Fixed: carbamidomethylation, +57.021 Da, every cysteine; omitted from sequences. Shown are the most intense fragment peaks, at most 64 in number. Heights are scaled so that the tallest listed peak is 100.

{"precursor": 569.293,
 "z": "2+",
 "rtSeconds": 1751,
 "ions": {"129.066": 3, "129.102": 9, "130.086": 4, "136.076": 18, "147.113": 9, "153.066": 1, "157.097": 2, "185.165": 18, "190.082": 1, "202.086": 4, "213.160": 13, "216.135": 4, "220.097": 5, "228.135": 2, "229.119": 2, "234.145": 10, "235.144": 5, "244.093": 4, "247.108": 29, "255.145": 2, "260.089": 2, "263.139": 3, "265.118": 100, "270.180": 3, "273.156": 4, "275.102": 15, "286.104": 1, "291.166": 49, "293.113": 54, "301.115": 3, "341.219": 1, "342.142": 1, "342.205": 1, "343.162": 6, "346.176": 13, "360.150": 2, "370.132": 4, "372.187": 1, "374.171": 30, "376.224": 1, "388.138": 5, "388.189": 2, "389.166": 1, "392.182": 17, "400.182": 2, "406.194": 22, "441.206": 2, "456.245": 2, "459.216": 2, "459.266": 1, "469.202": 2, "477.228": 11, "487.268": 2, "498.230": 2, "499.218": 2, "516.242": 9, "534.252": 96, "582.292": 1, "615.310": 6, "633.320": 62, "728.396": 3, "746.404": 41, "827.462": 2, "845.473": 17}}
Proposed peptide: EYVLVGADGSK
Posterior probability: 0.99
Monoisotopic mass: 1136.5714 Da
Matched intensity: 88%
Backbone bonds with an ion: 9 of 10
Stretches of unproven order: E1-Y2
Interpreted peaks: 265.118 a2, 534.252 y6, 633.320 y7, 293.113 b2, 291.166 y3, 746.404 y8, 374.171 b3-H2O, 406.194 y4, 136.076 Imm-Y, 185.165 int(VL-CO), 845.473 y9, 392.182 b3, 275.102 b2-H2O, 213.160 int(VL), 477.228 y5, 234.145 y2, 129.102 y1-H2O, 147.113 y1, 516.242 y6-H2O, 615.310 y7-H2O, 343.162 int(VGAD), 235.144 int(YV-CO), 244.093 int(GAD), 273.156 y3-H2O, 216.135 y2-H2O, 130.086 y1-NH3, 263.139 int(YV), 301.115 int(GADG), 270.180 int(LVG), 728.396 y8-H2O, 129.066 int(GA), 228.135 int(VGA), 157.097 int(VG), 459.216 y5-H2O, 827.462 y9-H2O, 260.089 int(DGS), 341.219 int(LVGA), 376.224 int(YVL), 389.166 y4-NH3

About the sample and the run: Ion dissociation was performed by HCD. Source: synthetic peptides.